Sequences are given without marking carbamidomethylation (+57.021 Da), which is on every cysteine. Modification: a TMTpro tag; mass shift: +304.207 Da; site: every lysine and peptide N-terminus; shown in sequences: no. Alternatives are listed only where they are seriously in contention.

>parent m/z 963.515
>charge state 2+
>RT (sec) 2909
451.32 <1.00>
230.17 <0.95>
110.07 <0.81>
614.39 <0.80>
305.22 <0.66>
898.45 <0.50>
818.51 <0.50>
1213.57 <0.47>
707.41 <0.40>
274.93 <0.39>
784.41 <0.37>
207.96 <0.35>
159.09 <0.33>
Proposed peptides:
1) SFMNNWEVYK: 0.99
Mods: only the fixed ones | Explained intensity: 55% | Bond coverage: 5 of 9 | Species: Mus musculus | Order not shown by the fragments: S1-N4, W6-E7
Annotated peaks:
* 159.09 = immonium W
* 305.22 = tag ion
* 451.32 = y1
* 614.39 = y2
* 784.41 = b4
* 898.45 = b5
* 1213.57 = b7

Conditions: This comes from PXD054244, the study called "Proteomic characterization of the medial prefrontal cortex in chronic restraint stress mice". The analysed material came from Mus musculus. Conditions of this sample: material: medial prefrontal cortex. Digest: trypsin. Data acquired on Orbitrap Fusion Lumos.